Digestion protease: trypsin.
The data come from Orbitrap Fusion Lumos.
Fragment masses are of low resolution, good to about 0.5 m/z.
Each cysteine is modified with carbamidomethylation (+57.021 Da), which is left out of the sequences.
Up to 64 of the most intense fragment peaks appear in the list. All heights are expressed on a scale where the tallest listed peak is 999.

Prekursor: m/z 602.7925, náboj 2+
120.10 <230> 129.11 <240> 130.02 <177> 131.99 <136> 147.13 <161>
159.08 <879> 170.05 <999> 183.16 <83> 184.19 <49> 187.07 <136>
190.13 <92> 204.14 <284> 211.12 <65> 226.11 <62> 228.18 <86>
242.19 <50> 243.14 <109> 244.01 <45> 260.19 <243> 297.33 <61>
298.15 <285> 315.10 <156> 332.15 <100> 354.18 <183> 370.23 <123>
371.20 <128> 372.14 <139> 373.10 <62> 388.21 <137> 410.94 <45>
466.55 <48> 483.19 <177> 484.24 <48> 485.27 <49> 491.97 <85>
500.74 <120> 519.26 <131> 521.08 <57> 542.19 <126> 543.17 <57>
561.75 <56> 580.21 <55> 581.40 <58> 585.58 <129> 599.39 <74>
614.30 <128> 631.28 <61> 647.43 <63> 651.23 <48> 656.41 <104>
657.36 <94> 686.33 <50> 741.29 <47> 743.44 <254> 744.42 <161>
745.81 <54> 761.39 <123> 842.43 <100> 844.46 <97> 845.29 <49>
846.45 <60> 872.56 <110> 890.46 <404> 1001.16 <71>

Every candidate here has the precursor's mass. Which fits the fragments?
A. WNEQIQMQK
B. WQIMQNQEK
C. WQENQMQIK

Best fit: C
Counting the matched b and y ions gives 3 for A, 3 for B and 9 for C.

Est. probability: 0.99
Interpreted peaks: y7 (890.46) | b2-NH3 (298.15) | y2 (260.19) | y1-H2O (129.11) | y1 (147.13) | b2 (315.10) | y3 (388.21) | y4 (519.26) | y3-NH3 (371.20) | y6 (761.39) | y3-H2O (370.23) | y2-NH3 (243.14) | y5 (647.43) | b5 (686.33) | y2-H2O (242.19)